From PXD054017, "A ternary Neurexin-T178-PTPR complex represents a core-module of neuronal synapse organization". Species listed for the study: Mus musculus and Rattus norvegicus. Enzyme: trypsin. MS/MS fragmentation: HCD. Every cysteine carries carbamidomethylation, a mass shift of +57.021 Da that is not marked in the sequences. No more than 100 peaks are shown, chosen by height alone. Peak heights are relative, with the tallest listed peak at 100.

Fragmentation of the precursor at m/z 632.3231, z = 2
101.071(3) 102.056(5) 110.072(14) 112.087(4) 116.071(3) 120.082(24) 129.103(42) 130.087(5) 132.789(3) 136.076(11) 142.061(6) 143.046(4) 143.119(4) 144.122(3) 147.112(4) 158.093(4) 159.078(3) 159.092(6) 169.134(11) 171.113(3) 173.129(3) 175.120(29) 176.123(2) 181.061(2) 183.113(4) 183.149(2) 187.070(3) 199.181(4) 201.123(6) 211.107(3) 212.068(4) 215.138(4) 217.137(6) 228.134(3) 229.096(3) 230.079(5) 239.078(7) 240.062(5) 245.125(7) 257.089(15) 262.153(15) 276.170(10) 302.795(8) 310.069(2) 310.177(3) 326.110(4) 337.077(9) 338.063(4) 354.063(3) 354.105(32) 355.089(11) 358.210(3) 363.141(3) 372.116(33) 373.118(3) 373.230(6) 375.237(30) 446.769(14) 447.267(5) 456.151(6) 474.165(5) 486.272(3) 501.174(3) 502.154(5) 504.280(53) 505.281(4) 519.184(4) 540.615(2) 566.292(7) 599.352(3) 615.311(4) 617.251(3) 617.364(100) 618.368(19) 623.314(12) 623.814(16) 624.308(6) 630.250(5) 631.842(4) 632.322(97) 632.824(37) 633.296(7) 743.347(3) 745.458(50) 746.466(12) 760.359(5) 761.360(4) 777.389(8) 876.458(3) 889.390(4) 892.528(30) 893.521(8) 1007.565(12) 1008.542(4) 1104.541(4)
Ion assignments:
- 175.120: y1 +R
- 262.153: y2 +S
- 375.237: y3 +L
- 504.280: y4 +E
- 617.364: y5 +L
- 745.458: y6 +K
- 373.230: y6(2+)
- 892.528: y7 +F
- 446.769: y7(2+)
- 1007.565: y8 +D
- 143.046: b1 +(fo)-N
- 257.089: b2 +N
- 372.116: b3 +D
- 519.184: b4 +F
- 760.359: b6 +KL
- 158.093: y1-NH3
- 245.125: y2-NH3
- 358.210: y3-NH3
- 486.272: y4-H2O
- 599.352: y5-H2O
- 239.078: b2-H2O
- 240.062: b2-NH3
- 354.105: b3-H2O
- 355.089: b3-NH3
- 501.174: b4-H2O
- 502.154: b4-NH3
- 630.250: b5-NH3
- 743.347: b6-NH3
- 229.096: a2
- 623.314: precursor-H2O(2+)
- 623.814: precursor-NH3(2+)
- 632.322: precursor(2+)
- 173.129: int(LS-CO)
- 183.113: int(LS-H2O)
- 201.123: int(LS)
- 230.079: int(ND)
- 276.170: int(FK)
- 102.056: immonium E
- 112.087: immonium R-NH3
- 120.082: immonium F
- 176.123: y1 13C
- 373.118: b3 13C
- 447.267: y7(2+) 13C
- 505.281: y4 13C
- 618.368: y5 13C
- 632.824: precursor(2+) 13C
- 746.466: y6 13C
- 761.360: b6 13C
Assignment: (fo)-NNDFKLELSR
Confidence in the match: 0.85
PTMs: formylation on the N-terminus
Calculated monoisotopic mass: 1262.6255 Da
Precursor error: +4.8 ppm
Backbone bonds with an ion: 9 of 9
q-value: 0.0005